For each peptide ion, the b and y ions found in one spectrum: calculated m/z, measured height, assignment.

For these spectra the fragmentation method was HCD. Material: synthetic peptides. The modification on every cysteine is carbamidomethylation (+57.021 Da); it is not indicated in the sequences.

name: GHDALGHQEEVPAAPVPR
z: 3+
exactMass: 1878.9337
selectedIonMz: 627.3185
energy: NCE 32
mzs: [175.119, 195.088, 234.650, 272.172, 310.115, 344.662, 354.214, 371.240, 381.152, 408.691, 468.293, 473.212, 494.236, 537.734, 539.330, 551.257, 587.268, 610.367, 635.794, 665.349, 671.313, 688.316, 693.860, 707.420, 785.920, 806.488, 816.375, 843.434, 935.531, 945.417, 1064.573, 1074.460, 1173.528, 1192.632]
intensities: [9, 29, 2, 5, 8, 3, 21, 1, 6, 11, 26, 18, 6, 47, 14, 4, 15, 17, 2, 2, 2, 7, 2, 100, 3, 9, 3, 8, 7, 2, 10, 10, 11, 3]
annotation: ["y1+", "b2+", "y4++", "y2+", "b3+", "b7++", "y7++", "y3+", "b4+", "b8++", "y4+", "b9++", "b5+", "b10++", "y5+", "b6+", "b11++", "y6+", "b12++", "y12++", "b13++", "b7+", "y13++", "y7+", "y15++", "y8+", "b8+", "y16++", "y9+", "b9+", "y10+", "b10+", "b11+", "y11+"]

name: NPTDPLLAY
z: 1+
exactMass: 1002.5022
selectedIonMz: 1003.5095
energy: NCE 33
mzs: [182.081, 212.103, 253.118, 313.151, 366.202, 428.178, 479.286, 525.230, 576.339, 638.314, 691.366, 751.398, 822.436, 889.467]
intensities: [9, 54, 11, 14, 12, 100, 2, 24, 36, 26, 1, 17, 7, 2]
annotation: ["y1+", "b2+", "y2+", "b3+", "y3+", "b4+", "y4+", "b5+", "y5+", "b6+", "y6+", "b7+", "b8+", "y8+"]

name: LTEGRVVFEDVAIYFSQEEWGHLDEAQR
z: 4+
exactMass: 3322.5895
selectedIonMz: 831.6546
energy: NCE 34
mzs: [175.119, 215.139, 303.178, 309.154, 374.215, 434.717, 463.228, 503.257, 516.280, 556.268, 557.304, 573.793, 618.284, 620.789, 623.327, 656.373, 658.846, 685.310, 731.368, 749.339, 755.441, 792.856, 866.390, 868.427, 902.509, 925.449, 947.921, 1004.463, 1031.552, 1039.982, 1111.528, 1146.579, 1240.571, 1245.647, 1316.684, 1369.613, 1429.769, 1584.704]
intensities: [39, 28, 24, 4, 24, 12, 11, 42, 9, 12, 9, 73, 45, 8, 24, 8, 12, 14, 43, 13, 35, 59, 81, 44, 17, 73, 59, 20, 17, 13, 44, 100, 26, 10, 51, 16, 12, 11]
annotation: ["y1+", "b2+", "y2+", "y8+++", "y3+", "y7++", "y8++", "y4+", "b9++", "y9++", "b5+", "b10++", "y5+", "y10++", "b11++", "b6+", "b12++", "y11++", "y6+", "y12++", "b7+", "y13++", "y14++", "y7+", "b8+", "y8+", "y15++", "y16++", "b9+", "y17++", "y9+", "b10+", "y10+", "b11+", "b12+", "y11+", "b13+", "y13+"]